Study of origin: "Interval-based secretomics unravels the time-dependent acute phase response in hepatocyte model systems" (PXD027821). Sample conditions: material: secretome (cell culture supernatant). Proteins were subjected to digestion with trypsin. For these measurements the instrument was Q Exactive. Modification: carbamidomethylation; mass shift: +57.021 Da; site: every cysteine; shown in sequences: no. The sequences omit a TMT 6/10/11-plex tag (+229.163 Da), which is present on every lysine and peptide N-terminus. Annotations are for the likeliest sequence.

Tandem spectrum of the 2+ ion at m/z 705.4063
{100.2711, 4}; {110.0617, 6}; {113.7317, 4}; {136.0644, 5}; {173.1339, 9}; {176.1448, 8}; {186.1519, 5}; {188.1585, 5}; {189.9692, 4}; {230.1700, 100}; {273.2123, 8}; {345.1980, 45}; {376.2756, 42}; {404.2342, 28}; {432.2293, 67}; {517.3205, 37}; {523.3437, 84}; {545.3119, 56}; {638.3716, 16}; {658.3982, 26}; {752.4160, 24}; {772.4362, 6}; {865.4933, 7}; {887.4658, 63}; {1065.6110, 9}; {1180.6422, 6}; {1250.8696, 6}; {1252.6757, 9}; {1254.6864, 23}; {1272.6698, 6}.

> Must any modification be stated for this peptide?
No, none to report.

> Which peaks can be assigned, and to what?
376.2756 y1+
523.3437 y2+
638.3716 y3+
752.4160 y4+
865.4933 y5+
1065.6110 y7+
345.1980 b1+
432.2293 b2+
545.3119 b3+
658.3982 b4+
772.4362 b5+
887.4658 b6+
404.2342 a2+
517.3205 a3+
230.1700 intact tag

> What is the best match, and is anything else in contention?
DSIINDFK [near certain]